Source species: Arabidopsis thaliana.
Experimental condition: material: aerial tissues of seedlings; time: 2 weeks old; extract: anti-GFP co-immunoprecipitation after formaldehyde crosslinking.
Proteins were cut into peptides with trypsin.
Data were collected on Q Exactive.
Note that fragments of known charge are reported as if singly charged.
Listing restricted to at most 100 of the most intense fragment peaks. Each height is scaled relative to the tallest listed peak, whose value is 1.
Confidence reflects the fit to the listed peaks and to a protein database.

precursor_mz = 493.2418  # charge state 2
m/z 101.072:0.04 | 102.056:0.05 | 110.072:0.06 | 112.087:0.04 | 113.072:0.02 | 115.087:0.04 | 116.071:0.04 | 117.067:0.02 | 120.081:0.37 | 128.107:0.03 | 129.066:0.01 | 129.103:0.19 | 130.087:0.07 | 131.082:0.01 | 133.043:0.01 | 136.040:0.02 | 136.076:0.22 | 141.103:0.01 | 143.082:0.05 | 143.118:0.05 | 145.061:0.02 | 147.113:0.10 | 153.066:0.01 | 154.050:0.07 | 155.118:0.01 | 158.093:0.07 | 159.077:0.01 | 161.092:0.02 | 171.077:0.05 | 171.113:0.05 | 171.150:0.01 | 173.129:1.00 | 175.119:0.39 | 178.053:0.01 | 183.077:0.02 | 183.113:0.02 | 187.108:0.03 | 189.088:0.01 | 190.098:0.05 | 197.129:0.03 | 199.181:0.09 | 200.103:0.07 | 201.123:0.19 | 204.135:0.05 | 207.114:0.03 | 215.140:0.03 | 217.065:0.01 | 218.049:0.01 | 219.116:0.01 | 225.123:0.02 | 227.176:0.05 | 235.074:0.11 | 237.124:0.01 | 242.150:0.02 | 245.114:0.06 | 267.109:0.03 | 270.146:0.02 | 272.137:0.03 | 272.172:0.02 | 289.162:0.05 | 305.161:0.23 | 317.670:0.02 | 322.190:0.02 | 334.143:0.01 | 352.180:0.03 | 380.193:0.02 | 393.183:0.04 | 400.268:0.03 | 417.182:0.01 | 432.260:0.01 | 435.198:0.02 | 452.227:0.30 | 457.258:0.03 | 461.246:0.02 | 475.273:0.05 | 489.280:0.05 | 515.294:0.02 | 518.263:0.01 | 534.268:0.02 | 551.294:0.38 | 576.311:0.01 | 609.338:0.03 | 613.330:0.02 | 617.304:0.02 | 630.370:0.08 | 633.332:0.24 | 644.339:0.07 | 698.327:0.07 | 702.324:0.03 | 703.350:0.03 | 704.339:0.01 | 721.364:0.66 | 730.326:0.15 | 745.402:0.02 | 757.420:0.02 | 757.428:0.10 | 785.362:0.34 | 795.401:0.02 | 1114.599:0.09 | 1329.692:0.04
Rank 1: SLSM(ox)VYNR
Assignment confidence: 0.99
Close rivals: -
Chemical formula: C41H68N12O14S | Matched intensity: 53% | Bonds covered: 6 of 7 | Residues the ladder does not order: S1-L2
Fragment assignments:
mz,ion
112.09,Imm-R-NH3
136.08,Imm-Y
158.09,y1-NH3
173.13,a2
175.12,y1
183.11,b2-H2O
201.12,b2
217.07,int. SM(ox)-H2O
235.07,int. SM(ox)
270.15,b3-H2O
272.14,y2-NH3
289.16,y2
334.14,int. SM(ox)V
393.18,y6(2+)
417.18,b4-H2O
435.20,b4
452.23,y3
461.25,precursor-CH4SO(2+)
534.27,b5
551.29,y4
698.33,y5
721.36,y6-CH4SO
785.36,y6